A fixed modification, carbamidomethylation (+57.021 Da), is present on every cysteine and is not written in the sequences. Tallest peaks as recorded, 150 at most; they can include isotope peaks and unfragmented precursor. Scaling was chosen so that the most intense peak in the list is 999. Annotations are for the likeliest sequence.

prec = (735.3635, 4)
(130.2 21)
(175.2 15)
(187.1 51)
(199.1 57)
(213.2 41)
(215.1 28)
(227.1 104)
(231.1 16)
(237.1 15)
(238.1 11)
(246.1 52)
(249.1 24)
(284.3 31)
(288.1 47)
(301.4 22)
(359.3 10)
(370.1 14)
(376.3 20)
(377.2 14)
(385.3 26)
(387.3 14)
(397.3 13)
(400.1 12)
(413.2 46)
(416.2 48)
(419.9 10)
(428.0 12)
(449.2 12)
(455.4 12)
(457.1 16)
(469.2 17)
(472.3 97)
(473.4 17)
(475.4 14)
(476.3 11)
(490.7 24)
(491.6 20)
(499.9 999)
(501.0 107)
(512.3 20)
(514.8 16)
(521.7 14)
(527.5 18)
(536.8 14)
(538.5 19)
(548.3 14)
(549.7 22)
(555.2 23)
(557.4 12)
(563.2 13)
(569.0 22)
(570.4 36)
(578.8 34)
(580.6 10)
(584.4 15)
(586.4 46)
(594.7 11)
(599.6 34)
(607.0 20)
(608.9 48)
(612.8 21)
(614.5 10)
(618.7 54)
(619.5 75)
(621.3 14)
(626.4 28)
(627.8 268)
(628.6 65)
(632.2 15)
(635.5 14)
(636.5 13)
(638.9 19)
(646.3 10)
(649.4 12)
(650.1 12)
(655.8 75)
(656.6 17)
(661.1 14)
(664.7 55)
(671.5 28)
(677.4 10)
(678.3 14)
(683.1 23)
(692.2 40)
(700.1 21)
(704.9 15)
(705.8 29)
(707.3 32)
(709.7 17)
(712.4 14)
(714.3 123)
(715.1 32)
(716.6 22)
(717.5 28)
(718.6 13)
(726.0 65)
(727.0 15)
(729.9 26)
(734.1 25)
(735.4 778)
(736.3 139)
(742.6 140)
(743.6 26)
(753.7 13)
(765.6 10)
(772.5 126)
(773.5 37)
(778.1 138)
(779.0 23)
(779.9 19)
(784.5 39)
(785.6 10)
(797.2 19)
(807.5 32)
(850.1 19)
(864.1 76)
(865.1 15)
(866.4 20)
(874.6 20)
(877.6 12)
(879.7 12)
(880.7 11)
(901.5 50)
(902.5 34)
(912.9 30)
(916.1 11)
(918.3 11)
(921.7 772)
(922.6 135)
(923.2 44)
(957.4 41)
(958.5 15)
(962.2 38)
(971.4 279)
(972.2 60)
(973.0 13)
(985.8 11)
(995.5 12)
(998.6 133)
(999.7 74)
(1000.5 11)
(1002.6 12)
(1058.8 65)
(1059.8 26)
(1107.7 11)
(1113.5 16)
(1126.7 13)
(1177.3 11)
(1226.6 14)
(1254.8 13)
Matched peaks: y4 at 472.3 | y5 at 586.4 | y7 at 772.5 | y8 at 901.5 | y9 at 998.6 | y9^2 at 499.9 | b2 at 213.2 | b5 at 599.6 | b9 at 1058.8 | b13^2 at 714.3 | b15^2 at 778.1 | b17^2 at 864.1 | b19^2 at 971.4 | b8 or b18^2 at 921.7 | y4 M+1 at 473.4 | y7 M+1 at 773.5 | y8 M+1 at 902.5 | y9 M+1 at 999.7 | b9 M+1 at 1059.8
ID: VLRTEPPQHPATVGAGDDVPEGENPEAR (99%)
Mods: none | Chemical formula: C124H196N38O45 | Precursor mass error: +1.1 ppm | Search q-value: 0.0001 | Protein: NADH-quinone oxidoreductase, E subunit (Mchl_1210, B7KQ62) | Position in protein: 300-327 | Measured neutral mass: 2937.425 Da | Order not fixed by the main ion series: V1-L2, R3-E5, P6-H9, P10-V13, G14-A15, G16-D17, D18-V19, G22-E23, P25-R28

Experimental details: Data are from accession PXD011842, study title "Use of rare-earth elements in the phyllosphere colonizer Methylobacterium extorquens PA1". Species of origin: Methylorubrum extorquens PA1. Sample details: strain: PA1; material: bacterial cells. The digesting enzyme was trypsin. Spectra from Orbitrap Fusion, fragmentation method HCD. Expect fragment mass errors of up to 0.5 m/z.